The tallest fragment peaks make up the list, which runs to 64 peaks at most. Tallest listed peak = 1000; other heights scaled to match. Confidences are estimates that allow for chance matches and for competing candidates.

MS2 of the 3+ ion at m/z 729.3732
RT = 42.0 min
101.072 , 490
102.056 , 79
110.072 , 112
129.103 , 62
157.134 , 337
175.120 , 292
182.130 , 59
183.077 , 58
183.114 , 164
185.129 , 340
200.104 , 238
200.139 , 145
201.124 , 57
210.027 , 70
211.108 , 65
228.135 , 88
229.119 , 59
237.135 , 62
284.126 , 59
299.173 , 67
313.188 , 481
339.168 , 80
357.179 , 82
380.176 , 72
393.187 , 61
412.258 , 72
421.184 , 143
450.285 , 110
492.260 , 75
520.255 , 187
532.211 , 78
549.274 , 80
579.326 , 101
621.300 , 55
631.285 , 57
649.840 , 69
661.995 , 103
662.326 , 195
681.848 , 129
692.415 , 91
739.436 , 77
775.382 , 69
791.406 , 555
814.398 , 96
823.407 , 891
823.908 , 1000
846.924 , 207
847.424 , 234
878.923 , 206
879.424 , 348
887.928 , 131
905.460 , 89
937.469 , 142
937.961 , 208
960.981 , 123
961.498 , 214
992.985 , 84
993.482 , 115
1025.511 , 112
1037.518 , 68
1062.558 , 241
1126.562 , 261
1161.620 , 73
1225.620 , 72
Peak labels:
101.072	immonium Q
102.056	immonium E
110.072	immonium H
157.134	a2
175.120	y1
183.114	internal-VT-H2O
185.129	b2
200.104	internal-AQ
200.139	internal-QV-CO
201.124	internal-VT
211.108	internal-VE-H2O
228.135	internal-QV
229.119	internal-VE
237.135	internal-HV
284.126	internal-EPG
299.173	internal-AQV
313.188	b3
339.168	internal-QVE-H2O
357.179	internal-QVE
412.258	b4
421.184	internal-PGEH
450.285	y3
520.255	internal-PGEHV
579.326	y4
621.300	internal-PGEHVT
681.848	y11^2
692.415	y5
791.406	y14-CH4SO^2
814.398	y14-H2O^2
823.407	y14^2
823.908	y14^2+i
878.923	y15-H2O^2
879.424	y15-H2O^2+i
887.928	y15^2
905.460	y16-CH4SO^2
937.469	y16^2
992.985	y17-NH3^2
993.482	y17-NH3^2+i
1025.511	y8
1062.558	y9-CH4SO
1126.562	y9
1225.620	y10
Top hit: LAQVEPGEHVTGM[Oxidation]ELEFKR 99%
PTMs: oxidation on M13
Calculated mass: 2185.0838 Da
Share of listed intensity explained: 79%
Cleavages seen: 12 of 18
Precursor neutral mass: 2185.098 Da
Residues whose order the peaks leave open: L1-A2, P6-E8, G12-E14, F17-K18

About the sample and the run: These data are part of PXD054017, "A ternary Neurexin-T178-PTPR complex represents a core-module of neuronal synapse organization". Organisms in this study: Mus musculus and Rattus norvegicus. Digestion of the proteins employed trypsin. Acquired with HCD fragmentation.